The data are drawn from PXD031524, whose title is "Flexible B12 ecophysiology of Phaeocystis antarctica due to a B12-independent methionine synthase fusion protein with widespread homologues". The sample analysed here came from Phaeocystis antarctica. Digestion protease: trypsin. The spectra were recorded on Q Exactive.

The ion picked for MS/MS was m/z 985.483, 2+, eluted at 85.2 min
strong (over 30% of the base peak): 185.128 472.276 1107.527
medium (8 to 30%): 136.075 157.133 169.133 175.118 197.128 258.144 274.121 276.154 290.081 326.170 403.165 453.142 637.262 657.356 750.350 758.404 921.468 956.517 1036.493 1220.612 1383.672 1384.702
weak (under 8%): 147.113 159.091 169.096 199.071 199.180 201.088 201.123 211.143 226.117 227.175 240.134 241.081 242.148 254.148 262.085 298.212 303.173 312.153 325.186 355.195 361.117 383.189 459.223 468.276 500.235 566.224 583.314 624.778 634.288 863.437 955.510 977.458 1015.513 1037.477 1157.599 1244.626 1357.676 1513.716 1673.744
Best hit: ALLC[Carbamidomethyl]EYIADYTGQPVEK (confident, 99%)
Mods: carbamidomethylation on C4; Molecular formula: C88H136N20O29S; Calculated monoisotopic mass: 1968.9503 Da; Share of listed intensity explained: 75%; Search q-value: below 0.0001; Protein's organism: Phaeocystis antarctica
Assigned peaks: y(1) at 147.113, y(2) at 276.154, y(4) at 472.276, y(6) at 657.356, y(7) at 758.404, y(8) at 921.468, y(9) at 1036.493, y(10) at 1107.527, y(11) at 1220.612, y(12) at 1383.672, b(2) at 185.128, b(3) at 298.212, b(6) at 750.350, b(7) at 863.437, y(2)-H2O at 258.144, y(5)-NH3 at 583.314, a(2) at 157.133, internal PV-CO at 169.133, internal PV at 197.128, internal LL-CO at 199.180, internal QP at 226.117, internal LL at 227.175, internal C[Carbamidomethyl]E-CO at 262.085, internal LC[Carbamidomethyl] at 274.121, internal C[Carbamidomethyl]E at 290.081, internal QPV at 325.186, internal PVE at 326.170, internal LC[Carbamidomethyl]E at 403.165, internal C[Carbamidomethyl]EY at 453.142, internal LC[Carbamidomethyl]EY at 566.224, immonium Y at 136.075